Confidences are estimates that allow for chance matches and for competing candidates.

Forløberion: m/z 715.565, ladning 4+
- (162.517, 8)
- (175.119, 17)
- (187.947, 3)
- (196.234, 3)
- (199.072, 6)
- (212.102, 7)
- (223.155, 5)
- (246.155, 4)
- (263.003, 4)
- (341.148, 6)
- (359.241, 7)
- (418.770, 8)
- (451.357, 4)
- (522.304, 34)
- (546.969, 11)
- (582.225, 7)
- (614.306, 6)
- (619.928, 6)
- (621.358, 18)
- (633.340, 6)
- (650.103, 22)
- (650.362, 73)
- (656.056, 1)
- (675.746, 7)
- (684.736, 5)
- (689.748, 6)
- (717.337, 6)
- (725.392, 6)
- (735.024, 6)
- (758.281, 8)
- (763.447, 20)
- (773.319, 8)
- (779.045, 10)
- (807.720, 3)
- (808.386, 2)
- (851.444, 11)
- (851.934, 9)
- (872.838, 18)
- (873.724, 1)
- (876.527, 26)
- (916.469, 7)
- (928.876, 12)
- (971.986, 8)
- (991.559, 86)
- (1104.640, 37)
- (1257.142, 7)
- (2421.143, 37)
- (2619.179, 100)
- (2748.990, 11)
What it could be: {"AAS[Phospho]ESMDQEEHDAHHIDLIQYIAR": "moderate, 65%", "AASES[Phospho]MDQEEHDAHHIDLIQYIAR": "very low, 35%"}
These differ only in where the modification sits.
Neutral mass: 2858.231 Da
Identified fragments under the best match:
175.12,y1
212.10,b3-H3PO4
246.16,y2
341.15,b4-H3PO4
359.24,y3
522.30,y4
621.36,y10++
633.34,y5-NH3
650.36,y5
735.02,y18+++
763.45,y6
807.72,y20+++
851.44,y14++
876.53,y7
971.99,y16-NH3++
991.56,y8
1104.64,y9
2421.14,y20
2619.18,y22-H3PO4

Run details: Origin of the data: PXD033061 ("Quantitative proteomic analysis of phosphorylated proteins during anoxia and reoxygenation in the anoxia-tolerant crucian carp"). Sample origin: Carassius carassius. Experimental condition: material: brain; extract: phosphopeptides (TiO2 enrichment). Enzyme: trypsin. Measured on Q Exactive.